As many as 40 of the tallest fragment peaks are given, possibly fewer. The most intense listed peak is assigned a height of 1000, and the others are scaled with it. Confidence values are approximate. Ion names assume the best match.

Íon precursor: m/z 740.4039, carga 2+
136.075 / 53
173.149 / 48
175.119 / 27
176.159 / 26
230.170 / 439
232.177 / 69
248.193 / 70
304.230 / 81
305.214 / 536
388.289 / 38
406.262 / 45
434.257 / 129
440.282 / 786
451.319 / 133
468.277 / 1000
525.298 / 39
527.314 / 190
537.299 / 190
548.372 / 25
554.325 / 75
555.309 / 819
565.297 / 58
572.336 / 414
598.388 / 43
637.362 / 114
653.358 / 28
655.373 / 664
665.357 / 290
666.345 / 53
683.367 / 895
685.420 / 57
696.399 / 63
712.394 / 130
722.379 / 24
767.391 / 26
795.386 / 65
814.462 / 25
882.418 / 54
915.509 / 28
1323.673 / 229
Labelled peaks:
- cleaved tag, 305.214
- a1, 406.262
- b1, 434.257
- y1, 451.319
- a2, 537.299
- b2, 565.297
- y2, 598.388
- b3, 666.345
- y3, 685.420
- a4, 767.391
- b4, 795.386
- y4, 814.462
- b5, 882.418
- y5, 915.509
Peptide candidates:
1. [+304.2071]-EMTESFK[+304.2071], good, 90%
Mods: a TMTpro tag on the N-terminus and a TMTpro tag on K7
Calculated monoisotopic mass: 1478.7936 Da
Precursor error: -0.2 ppm
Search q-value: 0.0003
Species: Mus musculus
Neutral mass: 1478.793 Da
Residues the ladder does not order: none

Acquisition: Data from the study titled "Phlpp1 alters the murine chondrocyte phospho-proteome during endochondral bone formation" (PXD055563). The sample under study is from Mus musculus. Experimental condition: material: chondrocytes; extract: total protein (unenriched); fraction: 01. Proteolysis: trypsin. MS/MS acquired on Orbitrap Fusion Lumos.